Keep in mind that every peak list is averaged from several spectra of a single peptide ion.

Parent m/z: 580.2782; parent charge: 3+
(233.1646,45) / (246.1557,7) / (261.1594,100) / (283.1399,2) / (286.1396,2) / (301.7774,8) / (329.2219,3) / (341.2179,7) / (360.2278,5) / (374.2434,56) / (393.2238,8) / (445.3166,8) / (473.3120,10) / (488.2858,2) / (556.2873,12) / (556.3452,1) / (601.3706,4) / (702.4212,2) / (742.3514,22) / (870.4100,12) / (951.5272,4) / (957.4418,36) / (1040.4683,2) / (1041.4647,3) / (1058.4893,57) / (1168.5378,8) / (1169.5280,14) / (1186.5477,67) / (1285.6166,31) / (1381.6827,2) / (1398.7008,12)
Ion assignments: {"y2": 246.1557, "y3": 393.2238, "y4": 556.2873, "y6": 742.3514, "y7": 870.4100, "b2": 261.1594, "b3": 374.2434, "b4": 473.3120, "b5": 601.3706, "b6": 702.4212, "y10-H3PO4": 1168.5378, "a2": 233.1646, "a4": 445.3166, "internal-LVQ": 341.2179, "internal-FLV": 360.2278, "internal-FLVQ": 488.2858}
Interpretation: LFLVQTS[Phospho]QGEYFAR
Chance of being right: 0.60
Next best: LFLVQT[Phospho]SQGEYFAR [0.35]

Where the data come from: Biological source: Escherichia coli. Fragmentation used: HCD.